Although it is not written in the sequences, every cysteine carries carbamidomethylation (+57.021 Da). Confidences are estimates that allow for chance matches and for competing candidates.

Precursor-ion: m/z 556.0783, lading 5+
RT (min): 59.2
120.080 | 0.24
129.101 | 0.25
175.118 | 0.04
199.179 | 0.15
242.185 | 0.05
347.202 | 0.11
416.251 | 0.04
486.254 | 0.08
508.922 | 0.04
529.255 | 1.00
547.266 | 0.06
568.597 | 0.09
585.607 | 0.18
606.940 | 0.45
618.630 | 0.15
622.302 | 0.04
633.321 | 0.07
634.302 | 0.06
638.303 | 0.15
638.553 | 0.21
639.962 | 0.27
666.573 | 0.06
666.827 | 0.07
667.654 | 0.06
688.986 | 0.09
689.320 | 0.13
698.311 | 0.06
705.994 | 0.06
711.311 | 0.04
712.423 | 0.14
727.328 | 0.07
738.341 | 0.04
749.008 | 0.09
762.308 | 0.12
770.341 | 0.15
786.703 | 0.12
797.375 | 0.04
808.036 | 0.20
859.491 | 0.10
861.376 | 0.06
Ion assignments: 175.12 [y1] | 347.20 [y3] | 738.34 [y6] | 529.26 [y8++] | 568.60 [y13+++] | 606.94 [y14+++] | 639.96 [y15+++] | 688.99 [y16+++] | 727.33 [y17+++] | 770.34 [y18+++] | 808.04 [y19+++] | 712.42 [b6] | 859.49 [b7] | 199.18 [a2] | 242.19 [internal-IK] | 486.25 [internal-KIED] | 120.08 [imm F] | 689.32 [y16+++ M+1]
Putative peptide: LIKIEDFVDDM[Oxidation]LRDYRFEDATR (0.99)
Mods: oxidation on M11 | Formula: C122H190N32O40S | Monoisotopic mass: 2775.3538 Da | Matched intensity: 63% | Bonds covered: 11 of 21 | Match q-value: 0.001 | From protein: SWI/SNF chromatin-remodeling complex subunit SNF5 (SNF5, P18480) | Location: 485-506 | Precursor neutral mass: 2775.355 Da | Residues whose order the peaks leave open: L1-K3, D10-D14, Y15-R16, F17-D19, A20-T21

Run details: Organism(s): Saccharomyces cerevisiae. Sample conditions: material: purified SWI/SNF complex bound to nucleosomes; treatment: BS3 crosslinking; dose: 115 uM BS3; time: 2 h crosslinking. Protein digestion was performed with trypsin. Instrument and fragmentation method: LTQ Orbitrap Elite, HCD.